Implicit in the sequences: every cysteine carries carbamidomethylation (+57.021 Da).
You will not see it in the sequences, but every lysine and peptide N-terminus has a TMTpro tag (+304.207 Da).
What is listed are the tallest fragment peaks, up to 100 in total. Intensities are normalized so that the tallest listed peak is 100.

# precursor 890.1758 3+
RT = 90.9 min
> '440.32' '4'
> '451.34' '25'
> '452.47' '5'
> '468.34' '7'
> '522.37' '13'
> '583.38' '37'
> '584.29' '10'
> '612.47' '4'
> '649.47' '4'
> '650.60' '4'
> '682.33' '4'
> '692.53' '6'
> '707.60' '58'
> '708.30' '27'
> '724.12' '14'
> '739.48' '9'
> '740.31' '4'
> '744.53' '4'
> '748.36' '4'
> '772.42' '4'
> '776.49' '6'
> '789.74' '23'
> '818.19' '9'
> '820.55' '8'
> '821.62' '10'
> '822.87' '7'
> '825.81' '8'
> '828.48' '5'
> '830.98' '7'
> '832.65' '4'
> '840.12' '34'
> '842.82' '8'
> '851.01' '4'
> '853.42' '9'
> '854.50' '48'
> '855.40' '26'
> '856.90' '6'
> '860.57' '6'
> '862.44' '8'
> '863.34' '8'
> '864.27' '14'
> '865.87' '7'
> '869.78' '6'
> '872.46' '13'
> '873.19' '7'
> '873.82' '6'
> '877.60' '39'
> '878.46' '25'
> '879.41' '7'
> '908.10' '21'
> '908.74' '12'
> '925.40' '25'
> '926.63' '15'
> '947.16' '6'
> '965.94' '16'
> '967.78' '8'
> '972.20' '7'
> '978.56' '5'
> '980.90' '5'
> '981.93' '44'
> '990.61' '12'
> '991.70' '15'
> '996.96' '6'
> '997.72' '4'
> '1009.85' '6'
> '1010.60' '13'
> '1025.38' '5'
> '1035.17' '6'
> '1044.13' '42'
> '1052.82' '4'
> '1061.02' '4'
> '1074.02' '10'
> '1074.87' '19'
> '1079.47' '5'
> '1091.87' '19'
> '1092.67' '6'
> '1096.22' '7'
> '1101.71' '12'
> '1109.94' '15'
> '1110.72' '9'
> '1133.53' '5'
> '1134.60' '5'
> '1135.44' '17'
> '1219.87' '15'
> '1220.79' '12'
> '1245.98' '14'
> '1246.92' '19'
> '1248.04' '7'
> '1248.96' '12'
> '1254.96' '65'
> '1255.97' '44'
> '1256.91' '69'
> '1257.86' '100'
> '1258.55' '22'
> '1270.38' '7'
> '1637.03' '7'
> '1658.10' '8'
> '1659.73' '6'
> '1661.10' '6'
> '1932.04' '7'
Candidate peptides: {"YDGVDAGKYTIGLGQAK": "99%"}
Molecular formula: C102[13C]21H197N23[15N]6O35 | Calculated monoisotopic mass: 2667.5054 Da | Share of listed intensity explained: 48% | Cleavages seen: 14 of 16 | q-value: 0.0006 | Protein: Hydroxymethylglutaryl-CoA synthase, cytoplasmic (HMGCS1, Q01581) | Position in protein: 39-55 | Taxon: Homo sapiens | Order not fixed by the main ion series: G3-V4, G7-K8
Fragment matches: 440.32 is a1, 451.34 is y1, 452.47 is y1 M+1, 468.34 is b1, 522.37 is y2, 583.38 is b2, 584.29 is b2 M+1, 612.47 is a3, 650.60 is y3, 707.60 is y4, 708.30 is b8^2, 739.48 is b4, 740.31 is b4 M+1, 789.74 is b9^2, 820.55 is y5, 840.12 is b10^2, 854.50 is b5, 855.40 is b5 M+1, 860.57 is y6-NH3, 872.46 is y11^2, 877.60 is y6, 878.46 is y6 M+1, 908.10 is y12^2, 925.40 is b6 or b12^2, 965.94 is y13^2, 981.93 is b13^2, 990.61 is y7, 1074.02 is b15^2, 1091.87 is y8, 1109.94 is b16^2, 1254.96 is y9, 1255.97 is y9 M+1

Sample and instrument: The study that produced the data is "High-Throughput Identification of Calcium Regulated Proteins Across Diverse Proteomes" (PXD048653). The sample was prepared from Homo sapiens. HEK293T lysate mixed with EGTA, CaCl2, MgCl2 or both, heated 42-62 °C, soluble fraction collected; reduced, alkylated, SP3 cleanup, LysC/trypsin digestion, TMTpro labelling, fractionation; Orbitrap Eclipse LC-MS/MS. Experimental condition: strain: HEK293T; material: cell lysate, soluble fraction after heating; treatment: thermal gradient 42-62 °C (PISA); fraction: 2. Proteins were proteolysed with trypsin. Fragmentation was carried out by CID, with Orbitrap Eclipse as the instrument. Fragments were measured at unit resolution, so match them within 0.5 m/z.